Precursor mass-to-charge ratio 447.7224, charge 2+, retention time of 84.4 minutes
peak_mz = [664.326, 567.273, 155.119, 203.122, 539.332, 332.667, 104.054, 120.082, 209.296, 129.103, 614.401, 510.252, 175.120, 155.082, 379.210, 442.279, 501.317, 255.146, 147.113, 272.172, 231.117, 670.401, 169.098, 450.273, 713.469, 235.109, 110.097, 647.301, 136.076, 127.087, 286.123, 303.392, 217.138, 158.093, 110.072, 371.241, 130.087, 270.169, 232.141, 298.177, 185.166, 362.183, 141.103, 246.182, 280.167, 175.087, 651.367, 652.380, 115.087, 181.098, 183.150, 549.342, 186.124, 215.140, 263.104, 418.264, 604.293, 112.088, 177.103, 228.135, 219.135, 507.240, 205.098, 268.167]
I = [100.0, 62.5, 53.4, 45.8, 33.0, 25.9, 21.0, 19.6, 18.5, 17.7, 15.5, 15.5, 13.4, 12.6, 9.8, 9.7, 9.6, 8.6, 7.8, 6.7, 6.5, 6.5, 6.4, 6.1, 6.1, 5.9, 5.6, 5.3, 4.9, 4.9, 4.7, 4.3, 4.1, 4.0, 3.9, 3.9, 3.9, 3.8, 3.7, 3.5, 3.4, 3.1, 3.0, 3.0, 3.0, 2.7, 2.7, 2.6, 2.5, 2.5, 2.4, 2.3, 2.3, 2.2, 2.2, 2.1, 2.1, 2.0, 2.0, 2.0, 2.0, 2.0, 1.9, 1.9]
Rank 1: VMPGMFGR [confident, 99%]
PTMs: none | Calculated mass: 893.4252 Da | Share of listed intensity explained: 55% | Neutral mass: 893.430 Da | Peptide ends: one end was not made by the enzyme | Order taken from the database: V1-M2
Peak labels: 104.054 is immonium M; 112.088 is immonium R-NH3; 120.082 is immonium F; 127.087 is int PG-CO; 155.082 is int PG; 158.093 is y1-NH3; 175.120 is y1; 177.103 is int FG-CO; 203.122 is a2; 205.098 is int FG; 231.117 is b2; 232.141 is y2; 286.123 is int MPG; 332.667 is y6 2+; 362.183 is y3-NH3; 379.210 is y3; 510.252 is y4; 567.273 is y5; 647.301 is y6-NH3; 664.326 is y6

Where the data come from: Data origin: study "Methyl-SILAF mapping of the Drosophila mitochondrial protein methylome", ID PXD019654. Source organism: Drosophila melanogaster. Cleavage enzyme: trypsin. MS2 fragmentation method: HCD.